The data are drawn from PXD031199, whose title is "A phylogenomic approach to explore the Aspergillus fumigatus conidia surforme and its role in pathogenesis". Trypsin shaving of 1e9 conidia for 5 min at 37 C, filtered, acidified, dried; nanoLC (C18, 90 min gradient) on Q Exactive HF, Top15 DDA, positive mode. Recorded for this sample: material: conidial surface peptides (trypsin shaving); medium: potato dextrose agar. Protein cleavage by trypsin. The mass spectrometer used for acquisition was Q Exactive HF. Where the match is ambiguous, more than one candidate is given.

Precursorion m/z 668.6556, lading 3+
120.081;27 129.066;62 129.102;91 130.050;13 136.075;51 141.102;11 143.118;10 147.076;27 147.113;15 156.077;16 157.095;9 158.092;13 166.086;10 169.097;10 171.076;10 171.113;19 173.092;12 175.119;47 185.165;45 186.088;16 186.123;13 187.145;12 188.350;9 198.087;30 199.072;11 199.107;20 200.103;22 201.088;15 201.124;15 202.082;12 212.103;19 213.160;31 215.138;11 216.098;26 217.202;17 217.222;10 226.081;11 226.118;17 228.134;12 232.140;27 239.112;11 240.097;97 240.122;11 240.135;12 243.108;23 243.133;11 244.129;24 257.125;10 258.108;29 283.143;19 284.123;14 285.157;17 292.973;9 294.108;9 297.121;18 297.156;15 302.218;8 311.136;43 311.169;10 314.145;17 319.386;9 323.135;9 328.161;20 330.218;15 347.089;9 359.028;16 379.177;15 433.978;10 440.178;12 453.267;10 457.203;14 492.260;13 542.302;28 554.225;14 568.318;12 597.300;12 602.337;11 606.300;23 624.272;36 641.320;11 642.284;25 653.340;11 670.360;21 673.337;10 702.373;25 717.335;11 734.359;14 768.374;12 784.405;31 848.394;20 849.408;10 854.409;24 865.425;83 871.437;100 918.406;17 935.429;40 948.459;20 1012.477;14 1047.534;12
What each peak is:
175.119,y1
232.140,y2
379.177,y3
492.260,y4
606.300,y5
734.359,y6
848.394,y7
935.429,y8
258.108,b2
457.203,b4
642.284,b6
158.092,y1-NH3
542.302,y5-CH4SO
670.360,y6-CH4SO
717.335,y6-NH3
784.405,y7-CH4SO
871.437,y8-CH4SO
918.406,y8-NH3
673.337,y12-NH3^2
865.425,y16-NH3^2
240.097,b2-H2O
311.136,b3-H2O
440.178,b4-NH3
554.225,b5-NH3
624.272,b6-H2O
285.157,NAV internal
314.145,AQN internal
328.161,QAQ internal
Hits:
  EQAQNAVNTLSNQNLM(+15.99)GR, very high
Calculated monoisotopic mass: 2002.9491 Da | Intensity explained: 41% | Cleavages seen: 11 of 17 | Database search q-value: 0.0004 | Measured neutral mass: 2002.945 Da